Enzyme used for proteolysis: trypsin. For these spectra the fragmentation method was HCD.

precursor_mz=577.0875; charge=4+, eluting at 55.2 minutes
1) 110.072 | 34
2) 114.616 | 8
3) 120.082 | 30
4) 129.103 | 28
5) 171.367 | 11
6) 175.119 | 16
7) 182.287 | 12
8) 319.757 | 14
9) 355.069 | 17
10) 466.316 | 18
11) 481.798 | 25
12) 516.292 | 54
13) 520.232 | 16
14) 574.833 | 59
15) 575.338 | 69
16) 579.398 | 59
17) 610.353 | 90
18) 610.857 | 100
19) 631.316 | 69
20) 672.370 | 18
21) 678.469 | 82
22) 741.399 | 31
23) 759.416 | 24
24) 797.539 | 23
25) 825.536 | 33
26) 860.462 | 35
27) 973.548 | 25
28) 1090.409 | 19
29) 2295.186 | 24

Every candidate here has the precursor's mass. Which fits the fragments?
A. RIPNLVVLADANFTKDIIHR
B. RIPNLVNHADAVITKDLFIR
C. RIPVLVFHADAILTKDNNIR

Option: C; peptide: RIPVLVFHADAILTKDNNIR.

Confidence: high, 99%
Fragment ions:
  175.119 y(1)
  516.292 y(4)
  631.316 y(5)
  759.416 y(6)
  860.462 y(7)
  973.548 y(8)
  672.370 y(12)++
  466.316 b(4)
  579.398 b(5)
  678.469 b(6)
  825.536 b(7)
  481.798 b(8)++
  574.833 b(10)++
  610.353 b(11)++
  741.399 y(6)-H2O
  797.539 a(7)
  110.072 immonium H
  120.082 immonium F
  575.338 b(10)++ isotope
  610.857 b(11)++ isotope